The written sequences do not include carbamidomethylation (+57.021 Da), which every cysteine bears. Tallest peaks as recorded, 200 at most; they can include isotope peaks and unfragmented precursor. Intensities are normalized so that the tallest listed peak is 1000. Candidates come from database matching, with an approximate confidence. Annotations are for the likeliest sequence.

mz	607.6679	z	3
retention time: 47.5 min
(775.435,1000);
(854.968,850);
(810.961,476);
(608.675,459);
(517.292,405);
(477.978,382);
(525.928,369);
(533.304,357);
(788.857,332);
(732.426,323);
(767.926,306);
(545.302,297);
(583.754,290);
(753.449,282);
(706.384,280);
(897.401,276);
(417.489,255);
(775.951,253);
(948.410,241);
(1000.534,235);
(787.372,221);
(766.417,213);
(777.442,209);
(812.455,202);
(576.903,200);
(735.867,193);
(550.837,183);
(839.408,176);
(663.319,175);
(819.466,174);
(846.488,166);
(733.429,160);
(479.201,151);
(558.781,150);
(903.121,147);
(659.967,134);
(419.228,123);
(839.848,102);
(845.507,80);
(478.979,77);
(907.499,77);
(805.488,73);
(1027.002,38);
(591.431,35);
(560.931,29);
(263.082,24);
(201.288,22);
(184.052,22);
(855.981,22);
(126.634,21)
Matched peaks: y(4) 419.228; y(7) +SIL 732.426; y(8) +I 845.507; y(14)++ 775.435; y(14)+++ 517.292; y(15)++ +A 810.961; b(10)++ 545.302; y(14)-H2O++ 766.417; y(7) iso1 733.429
Suggested sequence: ISAPEDHLIISILNTGK
How sure: 0.85
Mass error: -12.3 ppm
Intensity explained: 27%
Bond coverage: 5 of 16
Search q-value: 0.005
Source protein: histidine kinase (SAMN05444388_1215, A0A1M5VXE4)
Location: 376-392
Taxon: Flavobacterium johnsoniae
Precursor neutral mass: 1819.982 Da

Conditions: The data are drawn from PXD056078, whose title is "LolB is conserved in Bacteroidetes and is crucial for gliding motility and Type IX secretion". Organism: Flavobacterium johnsoniae. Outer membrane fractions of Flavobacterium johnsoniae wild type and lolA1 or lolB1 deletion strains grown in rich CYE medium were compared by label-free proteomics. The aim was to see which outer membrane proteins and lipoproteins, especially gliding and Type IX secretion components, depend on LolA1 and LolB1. For digestion, trypsin was used. The data come from timsTOF Pro.